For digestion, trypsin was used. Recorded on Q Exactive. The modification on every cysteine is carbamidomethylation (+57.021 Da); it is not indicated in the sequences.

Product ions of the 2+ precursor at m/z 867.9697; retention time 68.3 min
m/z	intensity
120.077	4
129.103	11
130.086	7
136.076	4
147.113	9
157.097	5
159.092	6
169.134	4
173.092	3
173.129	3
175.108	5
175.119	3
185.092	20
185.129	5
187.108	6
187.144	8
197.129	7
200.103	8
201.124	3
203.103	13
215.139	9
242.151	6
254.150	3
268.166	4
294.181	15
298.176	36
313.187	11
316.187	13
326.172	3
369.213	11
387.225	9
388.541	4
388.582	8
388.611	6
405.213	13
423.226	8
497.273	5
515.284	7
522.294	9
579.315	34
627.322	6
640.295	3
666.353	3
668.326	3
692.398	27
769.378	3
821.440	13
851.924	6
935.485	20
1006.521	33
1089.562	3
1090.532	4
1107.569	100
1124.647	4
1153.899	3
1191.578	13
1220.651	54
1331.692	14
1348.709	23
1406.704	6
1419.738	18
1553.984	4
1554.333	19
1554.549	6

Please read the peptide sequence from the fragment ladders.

For the precursor at m/z 867.9697 in charge state 2+, the neutral mass is 1733.925 Da.

y series read C-terminus first; origin at water plus a proton (19.018):
y1 147.113: +128.095 = K
y2 294.181: +147.068 = F
y3 423.226: +129.045 = E
y4 522.294: +99.068 = V
y5 579.315: +57.021 = G
y6 692.398: +113.083 = L/I
y7 821.440: +129.042 = E
y8 935.485: +114.045 = N
y9 1006.521: +71.036 = A
y10 1107.569: +101.048 = T
y11 1220.651: +113.082 = L/I
y12 1348.709: +128.058 = Q
y13 1419.738: +71.029 = A
Beyond the last y ion, up to the whole peptide (MH+): 315.19 = a stretch that the mass alone does not identify

The b series is read from the N-terminus and starts from a proton (1.007):
b2 203.103: +202.096 = tentatively A + M, or T + T, order unknown
b3 316.187: +113.084 = L/I
b4 387.225: +71.038 = A
b5 515.284: +128.059 = Q

Partial sequence: [202.096]LAQLTANELGVEFK. I and L are not distinguished.

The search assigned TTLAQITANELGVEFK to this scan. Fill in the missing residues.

Gap 202.096 -> TT (202.095)
Calculated mass 1733.920 Da; observed 1733.925 Da.

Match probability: 0.99
Ions assigned: [(129.103, "y1-18"), (130.086, "y1-17"), (147.113, "y1"), (157.097, "int(GV)"), (173.092, "int(TA)"), (175.108, "a2"), (185.092, "b2-18"), (185.129, "int(LA)"), (187.144, "int(TL-28)"), (197.129, "int(TL-18)"), (200.103, "int(AQ)"), (203.103, "b2"), (215.139, "int(TL)"), (242.151, "int(QI)"), (294.181, "y2"), (298.176, "b3-18"), (313.187, "int(LAQ)"), (316.187, "b3"), (369.213, "b4-18"), (387.225, "b4"), (405.213, "y3-18"), (423.226, "y3"), (497.273, "b5-18"), (515.284, "b5"), (522.294, "y4"), (579.315, "y5"), (692.398, "y6"), (821.440, "y7"), (935.485, "y8"), (1006.521, "y9"), (1089.562, "y10-18"), (1107.569, "y10"), (1220.651, "y11"), (1331.692, "y12-17"), (1348.709, "y12"), (1419.738, "y13")]